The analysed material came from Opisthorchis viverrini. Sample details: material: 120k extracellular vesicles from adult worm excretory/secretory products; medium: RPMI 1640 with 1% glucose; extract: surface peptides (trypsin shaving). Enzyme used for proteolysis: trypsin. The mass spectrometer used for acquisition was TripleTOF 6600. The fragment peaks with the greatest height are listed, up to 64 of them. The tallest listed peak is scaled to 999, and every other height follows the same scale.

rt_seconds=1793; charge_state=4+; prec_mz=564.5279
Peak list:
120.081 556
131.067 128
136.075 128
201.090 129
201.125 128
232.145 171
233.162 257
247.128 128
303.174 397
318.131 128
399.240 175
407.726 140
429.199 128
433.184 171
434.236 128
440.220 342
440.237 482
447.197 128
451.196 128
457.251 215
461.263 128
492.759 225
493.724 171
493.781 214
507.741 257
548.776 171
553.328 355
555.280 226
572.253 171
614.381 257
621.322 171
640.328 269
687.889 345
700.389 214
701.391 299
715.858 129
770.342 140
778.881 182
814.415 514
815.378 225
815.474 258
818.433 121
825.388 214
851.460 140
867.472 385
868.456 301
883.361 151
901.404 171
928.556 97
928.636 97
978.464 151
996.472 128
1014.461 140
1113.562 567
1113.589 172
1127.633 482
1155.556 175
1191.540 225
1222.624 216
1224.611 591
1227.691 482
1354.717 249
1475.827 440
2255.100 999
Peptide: NDHKTMSSLQEAVNFIHAGR
Assignment confidence: high, 99%
Precursor mass error: -3.9 ppm | Matched intensity: 36% | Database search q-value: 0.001 | Residues the ladder does not order: N1-S8, E11-A12, G19-R20
Fragment assignments: {"Imm-F": 120.08, "y2": 232.15, "y3": 303.17, "y7++": 407.73, "y4": 440.24, "b8++": 451.20, "y8++": 457.25, "b9++": 507.74, "y10-NH3++": 548.78, "y5": 553.33, "y11++": 621.32, "y6": 700.39, "b8-H2O": 883.36, "b9-H2O": 996.47, "b9": 1014.46, "y10": 1113.59, "y11-NH3": 1224.61, "y12": 1354.72, "p": 2255.10}